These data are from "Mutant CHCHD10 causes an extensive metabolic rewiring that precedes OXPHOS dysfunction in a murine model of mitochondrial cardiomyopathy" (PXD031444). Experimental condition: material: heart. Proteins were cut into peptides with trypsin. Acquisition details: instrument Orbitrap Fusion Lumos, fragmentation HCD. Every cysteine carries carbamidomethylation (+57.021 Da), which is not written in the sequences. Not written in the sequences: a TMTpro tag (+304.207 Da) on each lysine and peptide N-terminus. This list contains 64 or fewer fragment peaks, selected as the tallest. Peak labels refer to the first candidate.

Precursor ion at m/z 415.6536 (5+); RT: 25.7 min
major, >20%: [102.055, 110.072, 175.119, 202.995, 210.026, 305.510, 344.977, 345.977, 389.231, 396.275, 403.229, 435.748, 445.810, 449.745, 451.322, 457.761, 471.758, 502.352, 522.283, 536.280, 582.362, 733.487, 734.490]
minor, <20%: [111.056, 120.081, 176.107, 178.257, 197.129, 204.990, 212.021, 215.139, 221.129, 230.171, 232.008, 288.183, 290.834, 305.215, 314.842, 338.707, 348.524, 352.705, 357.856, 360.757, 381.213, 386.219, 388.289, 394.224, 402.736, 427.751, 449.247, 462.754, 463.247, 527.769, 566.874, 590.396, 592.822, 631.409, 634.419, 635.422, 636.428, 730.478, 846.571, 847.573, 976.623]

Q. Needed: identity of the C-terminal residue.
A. Arginine, symbol R.

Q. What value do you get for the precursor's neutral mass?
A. Evaluating 5 × (m/z − 1.00728) gives 2073.232 Da.

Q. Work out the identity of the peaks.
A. 175.119 (y1), 360.757 (y3²⁺), 396.275 (y4²⁺), 445.810 (y5²⁺), 502.352 (y6²⁺), 566.874 (y7²⁺), 288.183 (b2²⁺), 352.705 (b3²⁺), 403.229 (b4²⁺), 471.758 (b5²⁺), 314.842 (b5³⁺), 536.280 (b6²⁺), 357.856 (b6³⁺), 592.822 (b7²⁺), 590.396 (y2-NH3), 394.224 (b4-H2O²⁺), 462.754 (b5-H2O²⁺), 463.247 (b5-NH3²⁺), 527.769 (b6-NH3²⁺), 102.055 (immonium E), 110.072 (immonium H), 305.215 (tag ion)

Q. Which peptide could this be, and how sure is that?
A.
  NRETHEIVALKR	secure